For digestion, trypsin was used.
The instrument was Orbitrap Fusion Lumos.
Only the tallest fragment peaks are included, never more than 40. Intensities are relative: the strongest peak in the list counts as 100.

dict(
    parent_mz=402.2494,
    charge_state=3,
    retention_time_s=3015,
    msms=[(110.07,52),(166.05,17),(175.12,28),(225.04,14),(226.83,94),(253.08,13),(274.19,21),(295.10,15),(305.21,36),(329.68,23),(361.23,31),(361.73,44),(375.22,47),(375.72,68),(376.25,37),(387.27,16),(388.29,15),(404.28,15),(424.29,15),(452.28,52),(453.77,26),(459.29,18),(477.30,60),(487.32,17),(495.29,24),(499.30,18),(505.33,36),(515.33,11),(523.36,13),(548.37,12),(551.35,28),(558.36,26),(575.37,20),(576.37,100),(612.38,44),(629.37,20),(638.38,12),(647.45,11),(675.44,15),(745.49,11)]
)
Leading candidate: (tmtpro)-ATVNQLVR - secure
Modified residues: a TMTpro tag on the N-terminus | Molecular formula: C46[13C]7H94N14[15N]2O15 | Calculated mass: 1203.7260 Da | Cleavages seen: 7 of 7 | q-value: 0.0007 | Measured neutral mass: 1203.726 Da | Residues whose order the peaks leave open: none
Ion assignments: 175.12 is y1+ | 274.19 is y2+ | 387.27 is y3+ | 515.33 is y4+ | 629.37 is y5+ | 376.25 is b1+ | 477.30 is b2+ | 576.37 is b3+ | 459.29 is b2-H2O+ | 558.36 is b3-H2O+ | 548.37 is a3+ | 305.21 is intact tag